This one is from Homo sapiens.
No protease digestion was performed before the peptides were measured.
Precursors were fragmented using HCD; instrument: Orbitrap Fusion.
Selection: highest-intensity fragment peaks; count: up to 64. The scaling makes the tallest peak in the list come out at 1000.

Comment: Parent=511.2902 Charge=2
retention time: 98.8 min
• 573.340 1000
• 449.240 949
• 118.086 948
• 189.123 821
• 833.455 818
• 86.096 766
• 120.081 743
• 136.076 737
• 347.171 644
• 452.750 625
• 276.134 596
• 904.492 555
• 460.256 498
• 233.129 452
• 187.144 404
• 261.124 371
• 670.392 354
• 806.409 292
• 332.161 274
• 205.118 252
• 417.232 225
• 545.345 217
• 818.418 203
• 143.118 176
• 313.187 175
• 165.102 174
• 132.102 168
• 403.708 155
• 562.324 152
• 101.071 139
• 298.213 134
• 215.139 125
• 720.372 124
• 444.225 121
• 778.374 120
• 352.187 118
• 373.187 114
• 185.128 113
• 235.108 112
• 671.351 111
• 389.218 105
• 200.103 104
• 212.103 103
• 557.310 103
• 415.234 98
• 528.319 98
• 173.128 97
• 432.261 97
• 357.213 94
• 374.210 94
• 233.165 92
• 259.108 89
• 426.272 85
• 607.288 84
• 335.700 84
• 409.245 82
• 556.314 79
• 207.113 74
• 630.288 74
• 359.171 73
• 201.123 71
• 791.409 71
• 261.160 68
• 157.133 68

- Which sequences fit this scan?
  FQALLPYAV
Certainty: confident, 99%
Could also be: none

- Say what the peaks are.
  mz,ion
573.340,b5
449.240,y4
118.086,y1
189.123,y2
833.455,b7
86.096,imm L/I
120.081,imm F
136.076,imm Y
347.171,b3
276.134,b2
904.492,b8
460.256,b4
233.129,internal-PY-CO
261.124,internal-PY
670.392,b6
332.161,internal-PYA
545.345,a5
313.187,internal-QAL
562.324,y5
101.071,imm Q
298.213,internal-ALL
352.187,y3
185.128,internal-AL
235.108,internal-YA
200.103,internal-QA
432.261,a4
374.210,internal-LPY
259.108,b2-NH3
426.272,internal-QALL
556.314,b5-NH3
207.113,internal-YA-CO
157.133,internal-AL-CO

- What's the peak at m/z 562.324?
  Identity of m/z 562.324: y5 - the last 5 residues (LPYAV), charge 1+.

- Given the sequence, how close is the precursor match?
  Calc. m/z 511.2895, error +1.4 ppm.